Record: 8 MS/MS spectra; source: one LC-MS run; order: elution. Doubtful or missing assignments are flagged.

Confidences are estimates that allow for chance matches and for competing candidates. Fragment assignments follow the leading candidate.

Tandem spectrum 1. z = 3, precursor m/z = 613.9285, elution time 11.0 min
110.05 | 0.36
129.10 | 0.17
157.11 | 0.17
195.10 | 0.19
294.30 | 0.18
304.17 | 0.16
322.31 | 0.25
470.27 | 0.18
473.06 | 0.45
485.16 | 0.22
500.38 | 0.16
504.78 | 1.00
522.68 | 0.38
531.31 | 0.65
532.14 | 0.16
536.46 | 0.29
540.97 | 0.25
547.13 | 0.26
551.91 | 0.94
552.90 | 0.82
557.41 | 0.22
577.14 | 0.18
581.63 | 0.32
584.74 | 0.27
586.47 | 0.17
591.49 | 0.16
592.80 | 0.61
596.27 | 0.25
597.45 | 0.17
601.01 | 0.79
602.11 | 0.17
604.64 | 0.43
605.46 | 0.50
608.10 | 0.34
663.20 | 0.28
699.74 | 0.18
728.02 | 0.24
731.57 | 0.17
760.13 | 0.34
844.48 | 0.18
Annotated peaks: 294.30 = y2 +M[+15.9949]K; 844.48 = y6; 663.20 = y12 2+; 731.57 = y13 2+ +H; 760.13 = y14 2+ +G; 322.31 = b3 +AIH; 129.10 = y1-H2O; 304.17 = b3-H2O; 157.11 = a2; 608.10 = p-H2O 3+; 110.05 = imm(H)
Sequence: AIHGHGAAGSHTC[+57.0215]C[+57.0215]EM[+15.9949]K
Certainty: 0.60

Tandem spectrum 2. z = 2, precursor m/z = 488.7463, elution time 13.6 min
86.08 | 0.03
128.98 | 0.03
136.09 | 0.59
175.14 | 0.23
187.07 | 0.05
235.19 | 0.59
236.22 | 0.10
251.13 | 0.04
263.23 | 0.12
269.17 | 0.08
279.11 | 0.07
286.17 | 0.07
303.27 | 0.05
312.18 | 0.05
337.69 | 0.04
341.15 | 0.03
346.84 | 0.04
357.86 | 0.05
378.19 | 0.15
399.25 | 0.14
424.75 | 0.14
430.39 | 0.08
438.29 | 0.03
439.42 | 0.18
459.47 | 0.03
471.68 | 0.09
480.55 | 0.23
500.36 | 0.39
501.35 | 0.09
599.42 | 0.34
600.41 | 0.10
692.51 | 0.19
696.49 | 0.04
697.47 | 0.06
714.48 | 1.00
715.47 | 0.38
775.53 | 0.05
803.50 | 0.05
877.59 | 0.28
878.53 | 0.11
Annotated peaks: 175.14 = y1 +R; 312.18 = y2 +H; 399.25 = y3 +S; 500.36 = y4 +T; 599.42 = y5 +V; 714.48 = y6 +D; 357.86 = y6 2+; 877.59 = y7 +Y; 439.42 = y7 2+; 263.23 = b2 +VY; 378.19 = b3 +D; 696.49 = y6-H2O; 697.47 = y6-NH3; 430.39 = y7-H2O 2+; 235.19 = a2; 136.09 = imm(Y); 501.35 = y4 M+1; 600.41 = y5 M+1; 715.47 = y6 M+1; 878.53 = y7 M+1
Sequence: VYDVTSHR
Certainty: 0.99
Formula: C42H65N13O14
Taxon: Toxoplasma gondii

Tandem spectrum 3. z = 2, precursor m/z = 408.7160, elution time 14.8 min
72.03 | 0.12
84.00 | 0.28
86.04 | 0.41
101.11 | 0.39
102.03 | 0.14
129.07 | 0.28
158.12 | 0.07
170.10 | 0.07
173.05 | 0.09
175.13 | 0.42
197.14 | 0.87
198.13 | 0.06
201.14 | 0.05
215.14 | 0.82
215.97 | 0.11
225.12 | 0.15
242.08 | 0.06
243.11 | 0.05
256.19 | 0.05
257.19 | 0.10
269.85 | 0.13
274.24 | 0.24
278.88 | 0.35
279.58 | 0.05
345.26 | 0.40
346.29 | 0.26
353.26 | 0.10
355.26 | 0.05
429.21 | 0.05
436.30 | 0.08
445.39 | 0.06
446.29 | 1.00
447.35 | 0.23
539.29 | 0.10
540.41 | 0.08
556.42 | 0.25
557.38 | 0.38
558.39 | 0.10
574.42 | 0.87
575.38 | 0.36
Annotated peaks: none made
Sequence: none found

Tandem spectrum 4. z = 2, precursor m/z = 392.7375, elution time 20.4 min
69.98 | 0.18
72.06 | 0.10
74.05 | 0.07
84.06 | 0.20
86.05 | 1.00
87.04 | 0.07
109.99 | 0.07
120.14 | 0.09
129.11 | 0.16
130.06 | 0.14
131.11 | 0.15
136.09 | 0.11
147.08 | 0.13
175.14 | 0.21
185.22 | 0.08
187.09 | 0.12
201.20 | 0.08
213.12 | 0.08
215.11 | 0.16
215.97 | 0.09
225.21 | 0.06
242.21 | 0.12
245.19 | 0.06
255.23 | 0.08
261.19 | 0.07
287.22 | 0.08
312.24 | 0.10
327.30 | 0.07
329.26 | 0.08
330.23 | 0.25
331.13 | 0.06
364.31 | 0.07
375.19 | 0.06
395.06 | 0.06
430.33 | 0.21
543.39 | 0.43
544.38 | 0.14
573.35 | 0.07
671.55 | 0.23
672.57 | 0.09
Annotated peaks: none made
Sequence: no peptide assigned

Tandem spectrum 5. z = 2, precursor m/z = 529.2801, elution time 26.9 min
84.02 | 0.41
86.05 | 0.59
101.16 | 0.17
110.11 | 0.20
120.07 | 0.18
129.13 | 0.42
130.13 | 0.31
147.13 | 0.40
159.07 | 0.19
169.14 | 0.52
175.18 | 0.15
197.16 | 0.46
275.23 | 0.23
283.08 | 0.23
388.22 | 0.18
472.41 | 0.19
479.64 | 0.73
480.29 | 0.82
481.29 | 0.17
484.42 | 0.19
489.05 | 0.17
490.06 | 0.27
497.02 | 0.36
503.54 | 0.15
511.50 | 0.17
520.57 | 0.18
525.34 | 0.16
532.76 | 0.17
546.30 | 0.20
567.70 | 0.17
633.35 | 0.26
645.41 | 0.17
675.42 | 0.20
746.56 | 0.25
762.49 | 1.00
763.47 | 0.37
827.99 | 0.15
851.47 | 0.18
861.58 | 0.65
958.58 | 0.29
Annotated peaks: 175.18 = y1 +R; 546.30 = y4 +EEL; 675.42 = y5 +E; 762.49 = y6 +S; 861.58 = y7 +V; 958.58 = y8 +P; 479.64 = y8 2+; 197.16 = b2 +VP; 169.14 = a2; 520.57 = p-H2O 2+; 86.05 = imm(L/I); 763.47 = y6 M+1
Sequence: VPVSEEELR
Certainty: 0.95
Formula: C45H76N12O17
Taxon: Toxoplasma gondii

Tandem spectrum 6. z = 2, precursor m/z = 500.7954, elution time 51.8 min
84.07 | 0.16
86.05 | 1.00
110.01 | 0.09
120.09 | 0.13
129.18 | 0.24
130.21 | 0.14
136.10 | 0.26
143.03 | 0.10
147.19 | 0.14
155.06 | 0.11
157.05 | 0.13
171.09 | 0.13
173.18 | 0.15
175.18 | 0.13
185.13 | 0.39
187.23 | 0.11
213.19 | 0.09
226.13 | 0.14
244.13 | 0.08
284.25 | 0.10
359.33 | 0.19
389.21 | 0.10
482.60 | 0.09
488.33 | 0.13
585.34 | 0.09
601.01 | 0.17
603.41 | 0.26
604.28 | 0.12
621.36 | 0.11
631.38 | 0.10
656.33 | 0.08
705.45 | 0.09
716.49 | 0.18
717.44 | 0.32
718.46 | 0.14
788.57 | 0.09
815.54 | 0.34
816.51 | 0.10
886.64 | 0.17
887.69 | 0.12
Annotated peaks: none made
Sequence: unknown

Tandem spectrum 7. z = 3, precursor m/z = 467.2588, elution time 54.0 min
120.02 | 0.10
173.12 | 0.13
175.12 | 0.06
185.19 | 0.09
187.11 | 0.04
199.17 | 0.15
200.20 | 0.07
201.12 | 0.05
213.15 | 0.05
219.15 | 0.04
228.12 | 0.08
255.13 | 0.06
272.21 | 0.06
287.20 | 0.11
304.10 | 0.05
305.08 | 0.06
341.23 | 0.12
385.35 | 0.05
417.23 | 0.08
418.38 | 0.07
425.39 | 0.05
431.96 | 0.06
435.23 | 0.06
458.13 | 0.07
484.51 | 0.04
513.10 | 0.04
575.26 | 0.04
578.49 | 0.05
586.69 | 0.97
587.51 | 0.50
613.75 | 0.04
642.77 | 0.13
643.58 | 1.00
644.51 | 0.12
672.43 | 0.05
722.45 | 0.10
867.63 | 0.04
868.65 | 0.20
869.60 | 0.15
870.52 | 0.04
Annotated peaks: none made
Sequence: no reliable match

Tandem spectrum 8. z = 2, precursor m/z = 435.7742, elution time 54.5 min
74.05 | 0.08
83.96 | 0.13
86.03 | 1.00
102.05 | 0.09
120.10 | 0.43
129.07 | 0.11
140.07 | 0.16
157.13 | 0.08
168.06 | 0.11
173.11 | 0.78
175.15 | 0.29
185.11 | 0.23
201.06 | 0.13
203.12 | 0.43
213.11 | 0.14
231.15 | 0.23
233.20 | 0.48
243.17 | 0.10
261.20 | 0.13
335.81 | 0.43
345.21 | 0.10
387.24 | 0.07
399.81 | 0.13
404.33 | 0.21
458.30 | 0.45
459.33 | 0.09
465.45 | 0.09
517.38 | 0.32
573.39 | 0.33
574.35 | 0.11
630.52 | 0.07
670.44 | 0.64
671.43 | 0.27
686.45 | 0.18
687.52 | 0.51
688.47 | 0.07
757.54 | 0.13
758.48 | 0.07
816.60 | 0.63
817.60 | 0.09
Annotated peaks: 175.15 = y1 +R; 387.24 = y3 +VL; 458.30 = y4 +A; 686.45 = y6 +VE; 757.54 = y7 +A; 185.11 = b2 +LA; 157.13 = a2 or y1-H2O; 459.33 = y4 M+1; 758.48 = y7 M+1
Sequence: LAVEAVLR
Certainty: 0.80

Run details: The sample analysed here came from Toxoplasma gondii. Proteins were proteolysed with trypsin. Note that the instrument was Orbitrap Eclipse. Fragments were measured at unit resolution, so match them within 0.5 m/z.